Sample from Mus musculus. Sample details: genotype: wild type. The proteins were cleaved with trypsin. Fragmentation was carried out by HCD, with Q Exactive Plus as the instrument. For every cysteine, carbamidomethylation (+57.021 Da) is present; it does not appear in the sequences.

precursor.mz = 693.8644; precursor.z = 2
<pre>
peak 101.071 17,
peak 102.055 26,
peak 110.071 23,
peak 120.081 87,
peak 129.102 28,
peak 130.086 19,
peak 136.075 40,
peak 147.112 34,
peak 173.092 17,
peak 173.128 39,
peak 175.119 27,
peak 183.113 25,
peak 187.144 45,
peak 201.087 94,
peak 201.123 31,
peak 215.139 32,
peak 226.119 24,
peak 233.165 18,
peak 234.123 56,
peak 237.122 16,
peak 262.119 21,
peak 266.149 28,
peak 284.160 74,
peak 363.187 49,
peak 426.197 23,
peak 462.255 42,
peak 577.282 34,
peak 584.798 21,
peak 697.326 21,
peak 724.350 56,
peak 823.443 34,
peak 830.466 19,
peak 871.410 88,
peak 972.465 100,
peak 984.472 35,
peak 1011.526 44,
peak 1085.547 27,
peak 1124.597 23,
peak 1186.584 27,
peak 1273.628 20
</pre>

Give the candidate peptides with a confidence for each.
ISTLTFFN[Deamidated]VSEK (0.99)

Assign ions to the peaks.
m/z 102.055: immonium E
m/z 120.081: immonium F
m/z 129.102: y1-H2O
m/z 130.086: y1-NH3
m/z 147.112: y1
m/z 173.128: a2
m/z 183.113: b2-H2O
m/z 187.144: int(TL-CO)
m/z 201.123: b2
m/z 215.139: int(TL)
m/z 284.160: b3-H2O
m/z 363.187: y3
m/z 462.255: y4
m/z 577.282: y5
m/z 584.798: y10-H2O 2+
m/z 724.350: y6
m/z 871.410: y7
m/z 972.465: y8
m/z 1085.547: y9
m/z 1273.628: y11